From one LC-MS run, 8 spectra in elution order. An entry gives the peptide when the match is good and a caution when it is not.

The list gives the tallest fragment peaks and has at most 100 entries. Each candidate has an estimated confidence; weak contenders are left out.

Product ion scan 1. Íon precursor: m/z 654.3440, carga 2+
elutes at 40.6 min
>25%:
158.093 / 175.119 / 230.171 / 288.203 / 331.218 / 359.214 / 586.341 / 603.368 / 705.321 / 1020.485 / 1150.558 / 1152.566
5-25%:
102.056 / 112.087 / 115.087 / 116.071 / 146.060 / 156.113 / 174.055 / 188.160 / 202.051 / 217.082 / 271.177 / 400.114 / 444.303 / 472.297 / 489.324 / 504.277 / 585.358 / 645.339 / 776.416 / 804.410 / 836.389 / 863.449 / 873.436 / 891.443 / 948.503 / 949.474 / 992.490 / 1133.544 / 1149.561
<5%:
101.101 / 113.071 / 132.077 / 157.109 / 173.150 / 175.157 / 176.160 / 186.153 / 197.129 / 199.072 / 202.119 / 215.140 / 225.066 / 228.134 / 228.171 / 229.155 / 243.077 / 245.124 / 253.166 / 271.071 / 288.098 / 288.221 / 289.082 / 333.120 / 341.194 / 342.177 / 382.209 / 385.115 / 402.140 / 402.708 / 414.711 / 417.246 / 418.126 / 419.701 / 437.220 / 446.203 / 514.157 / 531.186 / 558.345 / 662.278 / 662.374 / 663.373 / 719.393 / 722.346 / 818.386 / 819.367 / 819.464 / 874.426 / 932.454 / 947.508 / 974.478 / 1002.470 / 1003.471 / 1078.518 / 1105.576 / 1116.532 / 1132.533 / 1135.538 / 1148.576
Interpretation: (+229.16)-ELNW(+31.99)SELR
Match confidence: 90%
Alternative assignments: none close
Calculated monoisotopic mass: 1306.6720 Da
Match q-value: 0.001
Protein match: Glycerol-3-phosphate dehydrogenase, mitochondrial (Gpd2, Q64521)
Peak assignments: 102.056 is immonium E, 112.087 is immonium R-NH3, 157.109 is y1-H2O, 158.093 is y1-NH3, 175.119 is y1, 199.072 is int SE-H2O, 217.082 is int SE, 228.134 is int LN, 230.171 is whole tag, 271.177 is y2-NH3, 288.203 is y2, 331.218 is a1, 333.120 is int NW(+31.99), 359.214 is b1, 417.246 is y3, 444.303 is a2, 446.203 is int LNW(+31.99), 472.297 is b2, 504.277 is y4, 558.345 is a3, 586.341 is b3, 645.339 is prec-H2O(2+), 705.321 is y5-NH3, 722.346 is y5, 776.416 is a4, 804.410 is b4, 818.386 is y6-H2O, 819.367 is y6-NH3, 836.389 is y6, 863.449 is a5, 873.436 is b5-H2O, 891.443 is b5, 932.454 is y7-NH3, 949.474 is y7, 992.490 is a6, 1002.470 is b6-H2O, 1003.471 is b6-H2O iso1, 1020.485 is b6, 1116.532 is b7-NH3

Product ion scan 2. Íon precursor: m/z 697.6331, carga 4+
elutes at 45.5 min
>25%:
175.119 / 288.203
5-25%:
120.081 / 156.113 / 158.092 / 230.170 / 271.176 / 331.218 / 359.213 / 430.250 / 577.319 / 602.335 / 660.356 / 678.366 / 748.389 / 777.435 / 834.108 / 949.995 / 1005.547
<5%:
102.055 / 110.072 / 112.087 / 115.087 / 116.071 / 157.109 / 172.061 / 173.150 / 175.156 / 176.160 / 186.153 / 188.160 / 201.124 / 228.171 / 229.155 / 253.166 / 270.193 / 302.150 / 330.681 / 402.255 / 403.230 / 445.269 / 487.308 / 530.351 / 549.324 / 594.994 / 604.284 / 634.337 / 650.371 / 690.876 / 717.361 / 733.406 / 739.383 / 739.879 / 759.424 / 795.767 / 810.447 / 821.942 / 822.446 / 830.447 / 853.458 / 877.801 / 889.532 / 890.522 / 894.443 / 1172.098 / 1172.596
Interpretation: unassigned

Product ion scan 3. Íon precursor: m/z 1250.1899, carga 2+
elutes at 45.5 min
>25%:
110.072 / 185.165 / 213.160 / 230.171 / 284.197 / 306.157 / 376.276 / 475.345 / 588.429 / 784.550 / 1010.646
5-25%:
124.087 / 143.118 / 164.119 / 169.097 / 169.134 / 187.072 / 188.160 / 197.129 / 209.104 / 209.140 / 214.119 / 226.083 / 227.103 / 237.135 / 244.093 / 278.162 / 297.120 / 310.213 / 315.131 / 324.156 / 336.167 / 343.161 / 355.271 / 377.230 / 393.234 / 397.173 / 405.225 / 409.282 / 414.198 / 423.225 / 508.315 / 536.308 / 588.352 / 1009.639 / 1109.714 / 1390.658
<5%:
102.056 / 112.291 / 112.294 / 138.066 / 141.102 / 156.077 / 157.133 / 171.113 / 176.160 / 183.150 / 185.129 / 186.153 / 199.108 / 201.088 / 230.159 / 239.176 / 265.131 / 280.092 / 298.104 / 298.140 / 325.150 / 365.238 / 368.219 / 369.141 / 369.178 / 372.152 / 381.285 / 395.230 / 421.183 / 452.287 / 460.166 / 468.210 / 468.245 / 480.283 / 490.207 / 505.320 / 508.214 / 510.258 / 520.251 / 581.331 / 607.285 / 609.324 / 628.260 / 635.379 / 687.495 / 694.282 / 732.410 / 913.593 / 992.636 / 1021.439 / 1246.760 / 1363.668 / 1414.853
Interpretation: VLAVNEAGESDPAHVPEPVLVK(+229.16)
Match confidence: 99%
Alternative assignments: none close
Calculated monoisotopic mass: 2498.3583 Da
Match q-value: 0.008
Protein match: Titin (Ttn, A2ASS6)
Peak assignments: 102.056 is immonium E, 110.072 is immonium H, 141.102 is int PA-CO, 143.118 is int AV-CO, 157.133 is int LA-CO, 169.097 is int PA, 169.134 is int VP-CO, 171.113 is int AV, 185.129 is int LA, 185.165 is a2, 187.072 is int GE, 197.129 is int VP, 199.108 is int PE-CO, 201.088 is int EA, 209.104 is int AH, 209.140 is int HV-CO, 213.160 is b2, 214.119 is int VN, 226.083 is int NE-H2O, 227.103 is int PE, 230.171 is whole tag, 237.135 is int HV, 244.093 is int NE, 284.197 is b3, 297.120 is int NEA-H2O, 306.157 is int PAH, 310.213 is int PVL, 315.131 is int NEA, 324.156 is int PEP, 325.150 is int VNE-H2O, 343.161 is int VNE, 372.152 is int NEAG, 376.276 is y1, 405.225 is int PAHV, 409.282 is int PVLV, 414.198 is int AVNE, 421.183 is int DPAH, 423.225 is int VPEP, 475.345 is y2, 480.283 is b5-NH3, 536.308 is int PEPVL, 588.429 is y3, 609.324 is b6-NH3, 635.379 is int PEPVLV, 687.495 is y4, 784.550 is y5, 913.593 is y6, 992.636 is y7-H2O, 1010.646 is y7, 1109.714 is y8, 1390.658 is b14, 1414.853 is y11

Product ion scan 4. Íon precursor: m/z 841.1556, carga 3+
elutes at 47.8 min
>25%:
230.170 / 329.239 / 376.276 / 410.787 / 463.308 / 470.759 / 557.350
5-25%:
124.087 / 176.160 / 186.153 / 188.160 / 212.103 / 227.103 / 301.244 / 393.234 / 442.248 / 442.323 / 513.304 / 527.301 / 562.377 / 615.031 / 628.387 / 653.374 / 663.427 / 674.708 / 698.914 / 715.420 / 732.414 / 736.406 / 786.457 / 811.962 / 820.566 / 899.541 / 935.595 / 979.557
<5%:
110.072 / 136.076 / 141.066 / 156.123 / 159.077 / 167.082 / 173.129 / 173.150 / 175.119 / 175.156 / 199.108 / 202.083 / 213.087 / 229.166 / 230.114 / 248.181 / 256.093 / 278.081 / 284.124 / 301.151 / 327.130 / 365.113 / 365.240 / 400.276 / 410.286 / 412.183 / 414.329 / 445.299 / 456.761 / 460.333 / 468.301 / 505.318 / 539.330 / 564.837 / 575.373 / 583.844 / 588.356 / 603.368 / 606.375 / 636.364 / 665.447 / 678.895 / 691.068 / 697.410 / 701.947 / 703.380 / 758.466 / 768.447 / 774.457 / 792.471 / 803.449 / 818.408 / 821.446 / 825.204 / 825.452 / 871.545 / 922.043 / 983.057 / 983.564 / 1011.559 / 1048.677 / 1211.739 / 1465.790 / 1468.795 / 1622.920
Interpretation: (+229.16)-VLN(+0.98)ASAIPEGQYIDSK(+229.16)K(+229.16)
Match confidence: 98%
Alternative assignments: none close
Calculated monoisotopic mass: 2520.4408 Da
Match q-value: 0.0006
Protein match: Myosin-2 (Myh2, G3UW82)
Peak assignments: 136.076 is immonium Y, 212.103 is int ASA-H2O, 230.114 is int ASA, 230.170 is whole tag, 284.124 is int PEG, 301.244 is a1, 329.239 is b1, 376.276 is y1, 410.787 is y3(2+), 412.183 is int PEGQ, 414.329 is a2, 442.323 is b2, 468.301 is y4(2+), 557.350 is b3, 606.375 is y6(2+), 628.387 is b4, 697.410 is b5-H2O, 698.914 is y8(2+), 715.420 is b5, 758.466 is a6, 768.447 is b6-H2O, 786.457 is b6, 803.449 is y10-NH3(2+), 811.962 is y10(2+), 820.566 is y3, 871.545 is a7, 899.541 is b7, 935.595 is y4, 983.057 is y14(2+), 983.564 is y14(2+) iso1, 1048.677 is y5, 1211.739 is y6, 1622.920 is y10

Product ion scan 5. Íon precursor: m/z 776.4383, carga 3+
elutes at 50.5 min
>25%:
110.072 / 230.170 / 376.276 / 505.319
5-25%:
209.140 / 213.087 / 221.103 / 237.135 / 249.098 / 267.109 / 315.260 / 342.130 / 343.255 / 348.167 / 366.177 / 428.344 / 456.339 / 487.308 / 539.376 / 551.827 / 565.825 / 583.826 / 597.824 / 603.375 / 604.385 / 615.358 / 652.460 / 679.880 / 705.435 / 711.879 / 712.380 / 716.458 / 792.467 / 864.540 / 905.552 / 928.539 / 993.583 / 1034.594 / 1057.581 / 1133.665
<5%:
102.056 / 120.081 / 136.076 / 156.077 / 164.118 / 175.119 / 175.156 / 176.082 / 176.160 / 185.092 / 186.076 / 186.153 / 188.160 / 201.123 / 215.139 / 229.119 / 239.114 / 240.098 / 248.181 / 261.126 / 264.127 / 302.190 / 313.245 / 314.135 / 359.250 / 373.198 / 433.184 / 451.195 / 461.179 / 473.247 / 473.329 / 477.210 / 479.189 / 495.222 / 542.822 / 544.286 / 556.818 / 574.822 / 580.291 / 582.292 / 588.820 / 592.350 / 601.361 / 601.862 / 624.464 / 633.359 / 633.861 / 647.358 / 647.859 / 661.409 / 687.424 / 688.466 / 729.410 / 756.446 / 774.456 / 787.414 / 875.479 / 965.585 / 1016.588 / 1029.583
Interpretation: (+229.16)-IIM(+15.99)LPDEHVELSTVEK(+229.16)
Match confidence: 99%
Alternative assignments: none close
Calculated monoisotopic mass: 2326.2860 Da
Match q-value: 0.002
Peak assignments: 102.056 is immonium E, 110.072 is immonium H, 185.092 is int PD-CO, 201.123 is int LS, 209.140 is int HV-CO, 213.087 is int PD, 229.119 is int VE, 230.170 is whole tag, 237.135 is int HV, 239.114 is int EH-CO, 249.098 is int EH-H2O, 261.126 is int IM(+15.99), 267.109 is int EH, 315.260 is a1, 342.130 is int PDE, 343.255 is b1, 348.167 is int EHV-H2O, 359.250 is y1-NH3, 366.177 is int EHV, 376.276 is y1, 428.344 is a2, 456.339 is b2, 479.189 is int PDEH, 487.308 is y2-H2O, 495.222 is int EHVE, 505.319 is y2, 539.376 is b3-CH4SO, 588.820 is b8-H2O(2+), 597.824 is b8(2+), 603.375 is b3, 604.385 is y3, 647.358 is b9(2+), 647.859 is b9(2+) iso1, 652.460 is b4-CH4SO, 687.424 is y4-H2O, 688.466 is a4, 705.435 is y4, 711.879 is b10(2+), 712.380 is b10(2+) iso1, 716.458 is b4, 774.456 is y5-H2O, 792.467 is y5, 864.540 is b6-CH4SO, 905.552 is y6, 928.539 is b6, 993.583 is b7-CH4SO, 1016.588 is y7-H2O, 1029.583 is a7, 1034.594 is y7, 1057.581 is b7, 1133.665 is y8

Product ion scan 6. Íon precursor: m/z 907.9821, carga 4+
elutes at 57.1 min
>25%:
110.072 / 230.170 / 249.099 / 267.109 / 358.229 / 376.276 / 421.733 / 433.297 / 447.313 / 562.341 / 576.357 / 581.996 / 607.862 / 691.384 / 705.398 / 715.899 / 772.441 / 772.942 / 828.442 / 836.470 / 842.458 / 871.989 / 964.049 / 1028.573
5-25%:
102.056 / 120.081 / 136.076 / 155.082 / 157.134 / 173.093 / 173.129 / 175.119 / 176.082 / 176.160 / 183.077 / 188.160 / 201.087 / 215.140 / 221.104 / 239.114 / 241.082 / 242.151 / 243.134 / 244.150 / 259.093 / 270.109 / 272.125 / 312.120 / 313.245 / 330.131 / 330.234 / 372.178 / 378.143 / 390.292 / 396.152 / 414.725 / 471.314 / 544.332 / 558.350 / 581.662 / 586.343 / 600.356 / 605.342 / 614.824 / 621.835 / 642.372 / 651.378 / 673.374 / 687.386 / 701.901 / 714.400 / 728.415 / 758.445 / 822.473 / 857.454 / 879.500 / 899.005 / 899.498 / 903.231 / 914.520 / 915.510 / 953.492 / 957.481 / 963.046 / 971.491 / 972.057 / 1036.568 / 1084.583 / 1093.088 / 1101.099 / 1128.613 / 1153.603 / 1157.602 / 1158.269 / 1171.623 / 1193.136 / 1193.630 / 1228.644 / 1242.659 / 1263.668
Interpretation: (+229.16)-QIDQE(+14.02)K(+229.16)SELQASLEEAEASLEHEEGK(+229.16)
Match confidence: 60%
Alternative assignments: (+229.16)-QID(+14.02)QEK(+229.16)SELQASLEEAEASLEHEEGK(+229.16) (25%)
Same sequence; the site is what is uncertain.
Protein match: Myosin-4 (Myh4, Q5SX39)
Peak assignments (first sequence): 102.056 is immonium E, 110.072 is immonium H, 230.170 is whole tag, 272.125 is int AEA, 312.120 is int EEA-H2O, 330.131 is int EEA, 330.234 is a1, 358.229 is b1, 372.178 is int LEE, 376.276 is y1, 378.143 is int EHE-H2O, 396.152 is int EHE, 414.725 is y5(2+), 433.297 is y2, 471.314 is b2, 544.332 is y3-H2O, 558.350 is a3, 562.341 is y3, 586.343 is b3, 607.862 is b6(2+), 614.824 is y9(2+), 642.372 is b7-H2O(2+), 651.378 is b7(2+), 673.374 is y4-H2O, 691.384 is y4, 714.400 is b4, 715.899 is b8(2+), 772.441 is b9(2+), 772.942 is b9(2+) iso1, 828.442 is y5, 836.470 is b10(2+), 857.454 is b5, 871.989 is b11(2+), 915.510 is b12(2+), 957.481 is y6, 963.046 is b13-H2O(2+), 1036.568 is b14(2+), 1101.099 is b15(2+), 1157.602 is y8, 1228.644 is y9

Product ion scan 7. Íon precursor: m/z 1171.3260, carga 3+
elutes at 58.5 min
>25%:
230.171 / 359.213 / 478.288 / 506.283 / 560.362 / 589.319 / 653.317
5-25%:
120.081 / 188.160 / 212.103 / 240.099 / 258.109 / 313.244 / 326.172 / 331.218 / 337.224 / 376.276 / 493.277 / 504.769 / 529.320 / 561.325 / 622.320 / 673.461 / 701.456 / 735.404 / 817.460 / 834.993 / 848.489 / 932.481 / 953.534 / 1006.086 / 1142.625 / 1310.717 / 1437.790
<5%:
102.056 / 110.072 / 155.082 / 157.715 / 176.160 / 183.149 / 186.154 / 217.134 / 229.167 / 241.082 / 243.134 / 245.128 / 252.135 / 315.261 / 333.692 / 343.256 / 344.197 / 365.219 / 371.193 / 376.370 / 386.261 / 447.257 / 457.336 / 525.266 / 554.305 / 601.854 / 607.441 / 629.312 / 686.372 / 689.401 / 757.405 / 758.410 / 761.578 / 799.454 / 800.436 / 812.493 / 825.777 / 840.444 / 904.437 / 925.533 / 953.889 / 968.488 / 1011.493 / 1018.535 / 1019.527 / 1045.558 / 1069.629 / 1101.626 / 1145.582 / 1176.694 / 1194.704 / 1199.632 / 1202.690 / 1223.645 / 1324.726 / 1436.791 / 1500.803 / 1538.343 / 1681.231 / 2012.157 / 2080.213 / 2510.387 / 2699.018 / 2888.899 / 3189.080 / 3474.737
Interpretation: (+229.16)-EFM(+15.99)PPGLQELIPFVK(+229.16)PAPIDQEPSK(+229.16) picked at isotope +1
Match confidence: 98%
Alternative assignments: none close
Calculated monoisotopic mass: 3509.9453 Da
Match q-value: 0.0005
Protein match: Serine--tRNA ligase, cytoplasmic (Sars1, P26638)
Peak assignments: 102.056 is immonium E, 120.081 is immonium F, 155.082 is int PG, 217.134 is int PF-CO, 230.171 is whole tag, 240.099 is int QE-H2O, 243.134 is int EL, 245.128 is int PF, 252.135 is int PPG, 258.109 is int QE, 326.172 is int PID, 331.218 is a1, 344.197 is int PFV, 359.213 is b1, 365.219 is int PPGL, 371.193 is int LQE, 376.276 is y1, 457.336 is int VK(+229.16), 478.288 is a2, 493.277 is int PPGLQ, 506.283 is b2, 525.266 is int PGLQE, 560.362 is y3, 589.319 is b3-CH4SO, 622.320 is int PPGLQE, 653.317 is b3, 686.372 is b4-CH4SO, 689.401 is y4, 701.456 is int PFVK(+229.16), 799.454 is y5-H2O, 800.436 is y5-NH3, 817.460 is y5, 840.444 is b6-CH4SO, 904.437 is b6, 932.481 is y6, 953.534 is b7-CH4SO, 1006.086 is y14(2+), 1142.625 is y8, 1145.582 is b8, 1310.717 is y10, 1436.791 is b11-CH4SO, 1437.790 is b11-CH4SO iso1, 1500.803 is b11

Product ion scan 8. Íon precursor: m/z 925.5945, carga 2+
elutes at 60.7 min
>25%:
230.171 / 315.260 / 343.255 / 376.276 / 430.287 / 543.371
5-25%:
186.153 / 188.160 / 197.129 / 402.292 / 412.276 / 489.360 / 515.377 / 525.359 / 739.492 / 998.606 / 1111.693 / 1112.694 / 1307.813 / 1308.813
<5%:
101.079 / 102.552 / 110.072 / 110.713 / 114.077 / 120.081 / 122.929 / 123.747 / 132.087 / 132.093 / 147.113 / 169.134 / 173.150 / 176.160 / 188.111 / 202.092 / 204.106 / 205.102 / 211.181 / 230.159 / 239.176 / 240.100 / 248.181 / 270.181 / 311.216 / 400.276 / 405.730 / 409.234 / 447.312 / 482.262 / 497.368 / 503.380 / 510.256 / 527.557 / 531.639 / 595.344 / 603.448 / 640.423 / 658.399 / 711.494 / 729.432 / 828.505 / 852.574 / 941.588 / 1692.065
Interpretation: (+229.16)-ISLPVIGLD(-18.01)ELLK(+229.16)
Match confidence: 75%
Alternative assignments: (+229.16)-ISLPVIGLDE(-18.01)LLK(+229.16) (15%)
Same sequence; the site is what is uncertain.
Protein match: Sarcoplasmic/endoplasmic reticulum calcium ATPase 1 (Atp2a1, Q8R429)
Peak assignments (first sequence): 169.134 is int PV-CO, 197.129 is int PV, 230.171 is whole tag, 270.181 is int VIG, 315.260 is a1, 343.255 is b1, 376.276 is y1, 402.292 is a2, 412.276 is b2-H2O, 430.287 is b2, 489.360 is y2, 515.377 is a3, 525.359 is b3-H2O, 543.371 is b3, 640.423 is b4, 711.494 is a5, 739.492 is b5, 828.505 is y5, 852.574 is b6, 941.588 is y6, 998.606 is y7, 1111.693 is y8, 1112.694 is y8 iso1, 1307.813 is y10

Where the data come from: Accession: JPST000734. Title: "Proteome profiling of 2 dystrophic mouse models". Organism of origin: Mus musculus. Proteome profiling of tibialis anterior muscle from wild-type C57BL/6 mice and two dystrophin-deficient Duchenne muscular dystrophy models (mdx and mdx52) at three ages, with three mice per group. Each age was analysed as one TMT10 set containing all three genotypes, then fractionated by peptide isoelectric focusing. Recorded for this sample: strain: C57BL/6 background; material: tibialis anterior muscle; health: mixed: healthy and Duchenne muscular dystrophy models; time: 80 weeks of age; multiplexed genotypes: wild type, mdx, mdx52 (3 mice each); fraction: IEF fraction 43. Protease for the digest: trypsin. MS/MS on Q Exactive, fragmentation by HCD.